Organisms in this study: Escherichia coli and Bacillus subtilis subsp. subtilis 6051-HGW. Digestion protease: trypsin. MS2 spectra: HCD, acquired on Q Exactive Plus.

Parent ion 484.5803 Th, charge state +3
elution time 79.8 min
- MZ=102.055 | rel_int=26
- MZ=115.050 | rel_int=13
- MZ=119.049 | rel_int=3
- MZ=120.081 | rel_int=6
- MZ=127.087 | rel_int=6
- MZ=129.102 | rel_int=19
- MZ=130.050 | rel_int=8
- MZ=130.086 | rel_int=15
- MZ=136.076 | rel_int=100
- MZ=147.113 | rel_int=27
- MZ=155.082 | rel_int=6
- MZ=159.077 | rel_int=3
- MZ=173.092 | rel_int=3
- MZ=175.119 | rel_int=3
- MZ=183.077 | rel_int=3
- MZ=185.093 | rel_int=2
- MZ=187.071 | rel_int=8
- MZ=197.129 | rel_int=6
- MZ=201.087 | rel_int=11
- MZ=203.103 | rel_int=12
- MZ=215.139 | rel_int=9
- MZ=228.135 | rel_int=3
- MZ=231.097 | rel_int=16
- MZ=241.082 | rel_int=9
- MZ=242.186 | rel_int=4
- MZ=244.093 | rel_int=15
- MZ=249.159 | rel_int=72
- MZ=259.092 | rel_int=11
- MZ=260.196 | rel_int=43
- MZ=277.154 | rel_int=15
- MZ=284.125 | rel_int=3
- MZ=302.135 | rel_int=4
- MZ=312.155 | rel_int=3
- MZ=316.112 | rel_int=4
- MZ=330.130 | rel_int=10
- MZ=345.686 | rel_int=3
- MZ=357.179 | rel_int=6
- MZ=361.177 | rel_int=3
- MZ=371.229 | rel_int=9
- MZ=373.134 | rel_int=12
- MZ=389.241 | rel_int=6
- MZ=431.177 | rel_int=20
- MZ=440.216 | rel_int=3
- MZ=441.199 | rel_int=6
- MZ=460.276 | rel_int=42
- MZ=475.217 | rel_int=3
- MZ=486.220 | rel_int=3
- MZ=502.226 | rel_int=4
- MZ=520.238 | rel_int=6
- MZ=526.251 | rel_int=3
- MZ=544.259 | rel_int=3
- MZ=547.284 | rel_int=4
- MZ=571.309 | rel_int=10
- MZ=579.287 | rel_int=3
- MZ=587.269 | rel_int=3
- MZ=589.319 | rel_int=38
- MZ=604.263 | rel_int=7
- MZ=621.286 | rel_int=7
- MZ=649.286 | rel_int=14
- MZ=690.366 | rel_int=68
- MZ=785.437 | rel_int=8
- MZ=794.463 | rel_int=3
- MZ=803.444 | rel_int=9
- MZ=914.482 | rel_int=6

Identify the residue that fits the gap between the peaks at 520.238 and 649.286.
Gap 129.048: glutamate (E), residue mass 129.043.

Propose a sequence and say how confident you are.
- YLGGEELTEAEIK (firm)

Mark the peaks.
{"102.055": "imm(E)", "115.050": "int(GG)", "129.102": "y1-H2O", "130.086": "y1-NH3", "136.076": "imm(Y)", "147.113": "y1", "159.077": "int(GE-CO)", "173.092": "int(EA-CO)", "183.077": "int(EA-H2O)", "187.071": "int(GE)", "197.129": "int(LT-H2O)", "201.087": "int(EA)", "203.103": "int(TE-CO)", "215.139": "int(LT)", "228.135": "int(LGG)", "231.097": "int(TE)", "241.082": "int(EE-H2O)", "242.186": "y2-H2O", "244.093": "int(GGE)", "249.159": "a2", "259.092": "int(EE)", "260.196": "y2", "277.154": "b2", "284.125": "int(TEA-H2O)", "302.135": "int(TEA)", "316.112": "int(GEE)", "330.130": "int(EAE)", "345.686": "y6++", "357.179": "int(LGGE)", "371.229": "y3-H2O", "373.134": "int(GGEE)", "389.241": "y3", "431.177": "int(TEAE)", "460.276": "y4", "502.226": "b5-H2O", "520.238": "b5", "571.309": "y5-H2O", "579.287": "y11-H2O++", "589.319": "y5", "621.286": "a6", "649.286": "b6", "690.366": "y6", "785.437": "y7-H2O", "803.444": "y7", "914.482": "y8-H2O"}

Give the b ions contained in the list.
b2, b5 and b6.

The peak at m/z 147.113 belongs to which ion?
m/z 147.113 corresponds to y1, i.e. the last residue (K), charge 1+.

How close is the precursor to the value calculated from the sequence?
The calculated m/z equals 484.5803; accordingly, the error equals 0.0 ppm.

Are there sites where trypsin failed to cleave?
None.